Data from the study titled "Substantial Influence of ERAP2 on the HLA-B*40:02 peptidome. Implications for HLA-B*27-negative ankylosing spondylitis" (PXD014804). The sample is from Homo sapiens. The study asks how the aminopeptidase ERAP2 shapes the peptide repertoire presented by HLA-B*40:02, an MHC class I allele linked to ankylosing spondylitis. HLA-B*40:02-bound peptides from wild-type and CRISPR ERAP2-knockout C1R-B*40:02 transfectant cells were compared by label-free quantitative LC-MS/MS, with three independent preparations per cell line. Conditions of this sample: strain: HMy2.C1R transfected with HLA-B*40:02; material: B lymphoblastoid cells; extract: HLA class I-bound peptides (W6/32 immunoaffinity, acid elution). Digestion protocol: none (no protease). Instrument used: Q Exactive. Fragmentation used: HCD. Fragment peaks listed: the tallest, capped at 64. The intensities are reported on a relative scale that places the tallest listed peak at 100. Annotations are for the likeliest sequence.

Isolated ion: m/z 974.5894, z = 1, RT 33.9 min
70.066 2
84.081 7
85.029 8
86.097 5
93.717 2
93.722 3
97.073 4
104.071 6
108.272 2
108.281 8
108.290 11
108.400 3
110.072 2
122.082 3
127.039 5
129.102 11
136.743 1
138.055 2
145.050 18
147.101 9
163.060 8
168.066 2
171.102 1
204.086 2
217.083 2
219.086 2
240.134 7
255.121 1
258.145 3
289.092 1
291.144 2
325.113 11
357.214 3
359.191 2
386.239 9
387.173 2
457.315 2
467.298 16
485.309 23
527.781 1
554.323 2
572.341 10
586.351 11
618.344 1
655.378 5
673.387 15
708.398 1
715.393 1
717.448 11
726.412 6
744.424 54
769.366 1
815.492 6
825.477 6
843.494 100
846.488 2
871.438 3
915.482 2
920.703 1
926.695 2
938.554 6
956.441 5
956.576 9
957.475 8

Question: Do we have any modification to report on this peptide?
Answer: No modifications to list.

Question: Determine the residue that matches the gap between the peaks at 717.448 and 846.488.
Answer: Delta = 129.040; match: glutamate (E) (residue mass 129.043).

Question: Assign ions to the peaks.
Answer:
m/z 717.448: y7
m/z 846.488: y8 +E
m/z 258.145: b2 +KE
m/z 386.239: b3 +K
m/z 485.309: b4 +V
m/z 572.341: b5 +S
m/z 673.387: b6 +T
m/z 744.424: b7 +A
m/z 843.494: b8 +V
m/z 467.298: b4-H2O
m/z 554.323: b5-H2O
m/z 655.378: b6-H2O
m/z 726.412: b7-H2O
m/z 825.477: b8-H2O
m/z 457.315: a4
m/z 815.492: a8
m/z 956.576: precursor-H2O
m/z 357.214: int(EKV)
m/z 359.191: int(VSTA)
m/z 84.081: imm K-NH3
m/z 86.097: imm L/I

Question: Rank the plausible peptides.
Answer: KEKVSTAVL [very strong, 99%]

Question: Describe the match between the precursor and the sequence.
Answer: The calculated m/z comes out at 974.5881, for an error of +1.4 ppm.

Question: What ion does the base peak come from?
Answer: The signal at m/z 843.494 corresponds to b8, namely the first 8 residues (KEKVSTAV), charge 1+.